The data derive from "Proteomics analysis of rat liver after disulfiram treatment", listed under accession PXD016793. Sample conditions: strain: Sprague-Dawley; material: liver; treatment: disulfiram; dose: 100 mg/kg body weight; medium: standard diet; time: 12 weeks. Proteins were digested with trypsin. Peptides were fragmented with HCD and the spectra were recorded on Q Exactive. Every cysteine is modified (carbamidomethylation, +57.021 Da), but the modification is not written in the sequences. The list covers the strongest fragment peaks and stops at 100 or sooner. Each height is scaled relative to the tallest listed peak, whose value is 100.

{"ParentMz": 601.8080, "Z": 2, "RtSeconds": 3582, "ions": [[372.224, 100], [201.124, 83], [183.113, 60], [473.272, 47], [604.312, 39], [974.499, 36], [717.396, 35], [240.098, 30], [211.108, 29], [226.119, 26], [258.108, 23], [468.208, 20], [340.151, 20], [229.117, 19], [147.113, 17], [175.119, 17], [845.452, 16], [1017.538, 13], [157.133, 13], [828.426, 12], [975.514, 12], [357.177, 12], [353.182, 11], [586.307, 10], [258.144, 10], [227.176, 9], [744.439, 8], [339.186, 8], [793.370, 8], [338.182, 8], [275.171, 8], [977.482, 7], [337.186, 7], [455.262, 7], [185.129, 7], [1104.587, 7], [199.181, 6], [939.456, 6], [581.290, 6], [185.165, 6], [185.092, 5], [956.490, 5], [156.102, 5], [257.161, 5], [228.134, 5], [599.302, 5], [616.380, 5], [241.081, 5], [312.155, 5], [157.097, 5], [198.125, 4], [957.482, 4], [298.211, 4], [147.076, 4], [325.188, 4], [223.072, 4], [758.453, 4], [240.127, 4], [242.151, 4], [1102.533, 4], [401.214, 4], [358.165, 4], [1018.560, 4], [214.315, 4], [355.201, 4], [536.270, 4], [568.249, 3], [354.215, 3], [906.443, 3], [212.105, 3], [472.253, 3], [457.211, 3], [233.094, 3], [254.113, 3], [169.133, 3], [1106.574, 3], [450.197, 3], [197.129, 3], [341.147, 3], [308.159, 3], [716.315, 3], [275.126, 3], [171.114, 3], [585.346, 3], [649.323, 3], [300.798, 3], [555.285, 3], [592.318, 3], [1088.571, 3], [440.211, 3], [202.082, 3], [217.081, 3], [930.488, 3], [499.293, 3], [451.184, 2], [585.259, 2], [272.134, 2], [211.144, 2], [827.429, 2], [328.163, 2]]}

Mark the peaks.
147.11 y1
275.17 y2
372.22 y3
473.27 y4
604.31 y5
717.40 y6
845.45 y7
974.50 y8
229.12 b2
358.17 b3
599.30 b5
257.16 y2-H2O
258.14 y2-NH3
354.22 y3-H2O
355.20 y3-NH3
455.26 y4-H2O
586.31 y5-H2O
828.43 y7-NH3
956.49 y8-H2O
211.11 b2-H2O
340.15 b3-H2O
468.21 b4-H2O
581.29 b5-H2O
201.12 a2
198.13 internal PQ-CO
226.12 internal PQ
233.09 internal MT
240.10 internal EQ-H2O
242.15 internal QL
258.11 internal EQ
357.18 internal VEQ

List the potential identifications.
1) EVEQLMTPQK | 0.99

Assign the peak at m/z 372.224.
The ion at m/z 372.224 is y3, corresponding to the last 3 residues (PQK), charge 1+.